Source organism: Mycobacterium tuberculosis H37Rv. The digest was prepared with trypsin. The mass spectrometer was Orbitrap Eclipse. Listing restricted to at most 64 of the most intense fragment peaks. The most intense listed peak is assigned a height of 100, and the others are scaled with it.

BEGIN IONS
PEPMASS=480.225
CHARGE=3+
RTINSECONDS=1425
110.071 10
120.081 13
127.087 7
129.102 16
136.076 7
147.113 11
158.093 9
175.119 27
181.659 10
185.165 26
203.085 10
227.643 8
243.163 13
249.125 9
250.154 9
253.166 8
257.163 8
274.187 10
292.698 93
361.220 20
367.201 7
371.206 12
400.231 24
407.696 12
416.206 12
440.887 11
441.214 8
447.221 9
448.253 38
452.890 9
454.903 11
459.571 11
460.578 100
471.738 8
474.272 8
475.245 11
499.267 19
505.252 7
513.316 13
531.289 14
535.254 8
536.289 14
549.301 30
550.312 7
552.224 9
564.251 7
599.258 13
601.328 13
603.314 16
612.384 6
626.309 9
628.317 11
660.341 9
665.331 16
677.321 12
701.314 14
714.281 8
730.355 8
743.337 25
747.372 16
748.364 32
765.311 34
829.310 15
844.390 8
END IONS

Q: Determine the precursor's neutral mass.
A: It comes to 1437.653 Da, via (m/z − 1.00728) × 3.

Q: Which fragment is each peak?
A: 127.087 is b2-17^2+; 158.093 is y1-17; 175.119 is y1; 253.166 is b2-17; 257.163 is y2-17; 274.187 is y2; 361.220 is y3; 448.253 is y4; 499.267 is b4; 531.289 is y5-18; 549.301 is y5; 628.317 is b5; 743.337 is b6

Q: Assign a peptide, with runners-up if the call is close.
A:
- LRNDEDM[+15.9949]TSSVR [secure, 99%]

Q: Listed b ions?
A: b4, b5 and b6.

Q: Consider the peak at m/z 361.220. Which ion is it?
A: The annotation at m/z 361.220 is y3, which stands for the last 3 residues (SVR), charge 1+.

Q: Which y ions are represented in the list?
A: y1, y2, y3, y4 and y5.

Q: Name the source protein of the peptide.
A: Conserved protein (Rv1593c, O06597), residues 54 to 65.